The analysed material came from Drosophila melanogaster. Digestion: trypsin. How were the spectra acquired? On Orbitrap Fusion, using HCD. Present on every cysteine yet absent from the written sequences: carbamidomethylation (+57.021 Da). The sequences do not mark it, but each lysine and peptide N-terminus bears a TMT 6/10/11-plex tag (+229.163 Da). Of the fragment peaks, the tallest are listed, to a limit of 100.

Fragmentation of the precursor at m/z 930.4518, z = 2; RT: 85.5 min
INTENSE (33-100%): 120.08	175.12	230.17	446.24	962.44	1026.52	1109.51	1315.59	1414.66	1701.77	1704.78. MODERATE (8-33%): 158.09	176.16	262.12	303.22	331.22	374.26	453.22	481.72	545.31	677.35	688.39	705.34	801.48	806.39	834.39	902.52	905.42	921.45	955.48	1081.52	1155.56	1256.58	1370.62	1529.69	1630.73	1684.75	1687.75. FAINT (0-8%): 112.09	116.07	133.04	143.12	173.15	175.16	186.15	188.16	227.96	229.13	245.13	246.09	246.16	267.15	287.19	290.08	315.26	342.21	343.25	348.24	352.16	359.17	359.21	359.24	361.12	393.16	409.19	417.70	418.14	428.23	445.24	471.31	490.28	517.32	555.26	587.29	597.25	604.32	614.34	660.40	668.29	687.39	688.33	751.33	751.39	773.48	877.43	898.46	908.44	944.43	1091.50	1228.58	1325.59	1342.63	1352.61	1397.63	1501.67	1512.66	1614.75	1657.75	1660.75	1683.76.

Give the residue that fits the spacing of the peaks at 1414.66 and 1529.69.
Here the gap is 115.03, a match for aspartate (D) with its residue mass of 115.03.

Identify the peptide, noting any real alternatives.
TDVCEAGFFNMLAR 99%

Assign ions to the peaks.
175.12  y1
246.16  y2
359.24  y3
490.28  y4
604.32  y5
751.39  y6
898.46  y7
955.48  y8
1026.52  y9
1155.56  y10
1315.59  y11
1414.66  y12
1529.69  y13
331.22  b1
446.24  b2
545.31  b3
705.34  b4
834.39  b5
905.42  b6
962.44  b7
1109.51  b8
1256.58  b9
1370.62  b10
1501.67  b11
1614.75  b12
158.09  y1-NH3
229.13  y2-NH3
342.21  y3-NH3
587.29  y5-NH3
1397.63  y12-NH3
1512.66  y13-NH3
428.23  b2-H2O
944.43  b7-H2O
1091.50  b8-H2O
1352.61  b10-H2O
303.22  a1
517.32  a3
677.35  a4
806.39  a5
877.43  a6
1081.52  a8
1228.58  a9
1342.63  a10
921.45  precursor-H2O++
245.13  internal ML
246.09  internal NM
262.12  internal FN
290.08  internal CE
352.16  internal GFF
359.17  internal NML
361.12  internal CEA
393.16  internal FNM
409.19  internal FFN
418.14  internal CEAG
112.09  imm R-NH3
120.08  imm F
133.04  imm C(cam)
230.17  intact tag

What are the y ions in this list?
y1, y2, y3, y4, y5, y6, y7, y8, y9, y10, y11, y12 and y13.

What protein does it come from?
Terribly reduced optic lobes, isoform BD (trol, A0ACD4DAU3), residues 1654 to 1667.

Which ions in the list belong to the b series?
b1, b2, b3, b4, b5, b6, b7, b8, b9, b10, b11 and b12.